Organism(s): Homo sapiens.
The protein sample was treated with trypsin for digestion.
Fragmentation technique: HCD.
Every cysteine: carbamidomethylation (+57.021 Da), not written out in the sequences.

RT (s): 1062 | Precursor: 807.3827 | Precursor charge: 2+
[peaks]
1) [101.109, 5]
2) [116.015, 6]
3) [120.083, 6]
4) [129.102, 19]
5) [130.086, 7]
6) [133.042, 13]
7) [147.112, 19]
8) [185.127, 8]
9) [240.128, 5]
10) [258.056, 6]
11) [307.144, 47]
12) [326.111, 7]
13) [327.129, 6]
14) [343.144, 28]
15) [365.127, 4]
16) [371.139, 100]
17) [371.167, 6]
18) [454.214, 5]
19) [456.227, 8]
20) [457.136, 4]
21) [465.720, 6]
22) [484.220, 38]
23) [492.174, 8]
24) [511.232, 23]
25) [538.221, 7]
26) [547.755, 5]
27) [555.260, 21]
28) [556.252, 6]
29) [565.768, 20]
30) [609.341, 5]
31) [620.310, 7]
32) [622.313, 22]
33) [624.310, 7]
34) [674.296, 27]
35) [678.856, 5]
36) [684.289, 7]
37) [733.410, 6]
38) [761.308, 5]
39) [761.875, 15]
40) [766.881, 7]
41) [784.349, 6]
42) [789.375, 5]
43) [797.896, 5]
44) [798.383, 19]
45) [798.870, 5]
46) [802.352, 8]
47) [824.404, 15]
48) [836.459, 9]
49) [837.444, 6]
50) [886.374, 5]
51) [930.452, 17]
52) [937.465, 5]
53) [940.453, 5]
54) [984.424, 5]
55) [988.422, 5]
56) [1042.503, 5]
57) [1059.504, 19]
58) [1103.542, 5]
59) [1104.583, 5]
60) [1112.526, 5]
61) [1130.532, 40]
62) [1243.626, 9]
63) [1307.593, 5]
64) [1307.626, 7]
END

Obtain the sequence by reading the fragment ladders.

The precursor's neutral mass is 1612.751 Da, given m/z 807.3827 and charge 2+.

With water plus a proton (19.018) as the starting point, the y ladder from the C-terminus reads:
y1 147.112: +128.094 = K
y2 307.144: +160.032 = C(+57.02)
y3 454.214: +147.070 = F
y4 511.232: +57.018 = G
y5 674.296: +163.064 = Y
y6 802.352: +128.056 = Q
y7 930.452: +128.100 = K
y8 1059.504: +129.052 = E
y9 1130.532: +71.028 = A
y10 1243.626: +113.094 = L/I
From the last y ion to the whole peptide (MH+): 370.13 = a stretch that the mass alone does not identify

Start at 1.007 (a proton) and follow the b series from the N-terminus:
b ion 258.056: +257.049 = a stretch that the mass alone does not identify
b ion 371.139: +113.083 = L/I
b ion 484.220: +113.081 = L/I
b ion 555.260: +71.040 = A
b ion 684.289: +129.029 = E
b ion 940.453: +256.164 = a gap consistent with K + Q
b ion 1307.593: +367.140 = a stretch that the mass alone does not identify
Last b -> MH+ - H2O (whole peptide): 288.15 = a stretch that the mass alone does not identify

Partial sequence: [257.049 Da]LLAEKQYGFCK. I and L are not distinguished.

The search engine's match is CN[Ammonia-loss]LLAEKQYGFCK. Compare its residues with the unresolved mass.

257.049 = C[Carbamidomethyl]N[Ammonia-loss] (calculated 257.047)
Calculated mass 1612.738 Da; observed 1612.751 Da.

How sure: 0.90
Labelled peaks: 371.139 -> b3 | 307.144 -> y2 | 1130.532 -> y9 | 484.220 -> b4 | 343.144 -> a3 | 674.296 -> y5 | 511.232 -> y4 | 622.313 -> y10^2 | 555.260 -> b5 | 565.768 -> y9^2 | 129.102 -> y1-H2O | 147.112 -> y1 | 798.383 -> parent-H2O^2 | 1059.504 -> y8 | 930.452 -> y7 | 133.042 -> a1 | 1243.626 -> y10 | 802.352 -> y6 | 185.127 -> LA internal | 456.227 -> a4 | 130.086 -> y1-NH3 | 684.289 -> b6 | 465.720 -> y7^2 | 258.056 -> b2 | 120.083 -> Imm-F | 678.856 -> y11^2 | 101.109 -> Imm-K | 798.870 -> parent-NH3^2 | 940.453 -> b8 | 1307.593 -> b11 | 454.214 -> y3 | 1112.526 -> y9-H2O | 365.127 -> GFC internal